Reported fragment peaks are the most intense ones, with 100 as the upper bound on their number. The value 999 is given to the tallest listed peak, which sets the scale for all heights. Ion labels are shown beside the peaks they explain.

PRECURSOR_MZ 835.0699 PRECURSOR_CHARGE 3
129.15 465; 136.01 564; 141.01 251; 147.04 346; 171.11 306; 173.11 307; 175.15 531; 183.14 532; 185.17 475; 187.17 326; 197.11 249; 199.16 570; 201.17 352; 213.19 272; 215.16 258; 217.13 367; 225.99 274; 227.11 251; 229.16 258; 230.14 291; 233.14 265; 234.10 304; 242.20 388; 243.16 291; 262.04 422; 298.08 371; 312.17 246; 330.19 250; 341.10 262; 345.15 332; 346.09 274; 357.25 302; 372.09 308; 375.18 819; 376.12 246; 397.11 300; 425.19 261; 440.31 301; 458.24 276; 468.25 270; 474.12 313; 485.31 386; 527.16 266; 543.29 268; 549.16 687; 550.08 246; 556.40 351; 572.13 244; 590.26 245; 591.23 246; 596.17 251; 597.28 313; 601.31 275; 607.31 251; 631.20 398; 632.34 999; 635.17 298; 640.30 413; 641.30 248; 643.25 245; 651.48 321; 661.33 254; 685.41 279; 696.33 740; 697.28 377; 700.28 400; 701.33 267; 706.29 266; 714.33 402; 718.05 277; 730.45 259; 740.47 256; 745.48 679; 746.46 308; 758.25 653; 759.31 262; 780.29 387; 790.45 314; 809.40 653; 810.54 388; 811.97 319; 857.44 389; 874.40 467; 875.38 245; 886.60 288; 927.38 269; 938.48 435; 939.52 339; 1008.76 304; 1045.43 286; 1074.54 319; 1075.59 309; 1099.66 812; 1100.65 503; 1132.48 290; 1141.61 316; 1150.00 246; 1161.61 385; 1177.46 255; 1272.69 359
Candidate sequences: no confident match

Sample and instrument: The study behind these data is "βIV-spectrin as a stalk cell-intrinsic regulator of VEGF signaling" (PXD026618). Species of origin: Mus musculus. The instrument in this experiment was Orbitrap Fusion Lumos. MS2 resolution: low (0.5 m/z tolerance).